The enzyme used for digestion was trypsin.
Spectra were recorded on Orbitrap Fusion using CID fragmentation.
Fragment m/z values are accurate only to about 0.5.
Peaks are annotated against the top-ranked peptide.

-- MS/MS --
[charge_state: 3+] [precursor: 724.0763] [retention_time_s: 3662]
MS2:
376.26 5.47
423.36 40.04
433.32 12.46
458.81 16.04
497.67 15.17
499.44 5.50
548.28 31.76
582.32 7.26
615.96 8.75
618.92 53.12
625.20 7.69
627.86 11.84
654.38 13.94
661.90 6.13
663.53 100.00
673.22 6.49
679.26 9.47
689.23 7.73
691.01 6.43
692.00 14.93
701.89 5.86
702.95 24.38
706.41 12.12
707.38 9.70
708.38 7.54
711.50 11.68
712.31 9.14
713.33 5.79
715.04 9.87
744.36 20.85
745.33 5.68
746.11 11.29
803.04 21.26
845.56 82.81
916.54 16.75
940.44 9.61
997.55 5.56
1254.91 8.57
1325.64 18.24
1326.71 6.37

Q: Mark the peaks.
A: y1 at 376.26; y6(2+) at 423.36; y2 at 433.32; y7(2+) at 458.81; b9(2+) at 499.44; y3 at 548.28; y10(2+) at 615.96; y17(3+) or b11-H2O(2+) at 618.92; b11(2+) at 627.86; b12-H2O(2+) at 654.38; b12(2+) at 663.53; b5 at 673.22; b13-H2O(2+) at 702.95; b6 at 744.36; b6 M+1 at 745.33; b15-H2O(2+) at 803.04; y6 at 845.56; y7 at 916.54; b8 at 940.44; b9 at 997.55; b12 at 1325.64; b12 M+1 at 1326.71

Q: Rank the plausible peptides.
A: (tmt)-SGVAEAPVGSK(ac)APSIDGK(tmt)
Probability: 99%

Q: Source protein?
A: Bromodomain-containing protein 8 (BRD8, Q9H0E9), residues 374 to 391.